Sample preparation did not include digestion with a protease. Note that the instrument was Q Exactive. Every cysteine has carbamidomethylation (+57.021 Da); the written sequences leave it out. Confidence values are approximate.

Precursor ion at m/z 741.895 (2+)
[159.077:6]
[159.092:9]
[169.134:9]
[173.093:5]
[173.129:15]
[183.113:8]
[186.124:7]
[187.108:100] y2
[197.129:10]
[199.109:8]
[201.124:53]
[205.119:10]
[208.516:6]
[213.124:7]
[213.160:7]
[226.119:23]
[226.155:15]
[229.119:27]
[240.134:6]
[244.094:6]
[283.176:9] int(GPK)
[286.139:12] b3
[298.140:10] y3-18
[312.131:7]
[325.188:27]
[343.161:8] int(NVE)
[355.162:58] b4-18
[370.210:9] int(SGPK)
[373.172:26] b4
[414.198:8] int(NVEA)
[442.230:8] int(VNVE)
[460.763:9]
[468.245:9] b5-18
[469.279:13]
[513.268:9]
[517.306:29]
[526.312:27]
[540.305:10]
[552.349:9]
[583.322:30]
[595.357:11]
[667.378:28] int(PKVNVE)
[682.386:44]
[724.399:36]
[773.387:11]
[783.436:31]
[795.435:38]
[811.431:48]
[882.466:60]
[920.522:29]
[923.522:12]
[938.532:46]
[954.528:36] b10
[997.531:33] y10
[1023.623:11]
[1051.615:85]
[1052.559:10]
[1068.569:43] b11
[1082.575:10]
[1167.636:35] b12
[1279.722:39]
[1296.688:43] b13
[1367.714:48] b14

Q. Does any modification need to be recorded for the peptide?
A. None.

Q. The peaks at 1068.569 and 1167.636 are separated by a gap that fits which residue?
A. Difference 99.067, in line with valine (V) (residue mass 99.068).

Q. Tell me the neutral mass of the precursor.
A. It comes to 1481.775 Da, via (m/z − 1.00728) × 2.

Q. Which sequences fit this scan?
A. GDISISGPKVNVEAP (0.99)

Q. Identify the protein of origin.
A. AHNAK nucleoprotein (Ahnak, E9Q616, Mus musculus), residues 656 to 670.

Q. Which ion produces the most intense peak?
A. m/z 187.108 is labelled y2, which refers to the last 2 residues (AP), charge 1+.

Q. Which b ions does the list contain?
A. b3, b4, b10, b11, b12, b13 and b14.

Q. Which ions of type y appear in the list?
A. y2 and y10.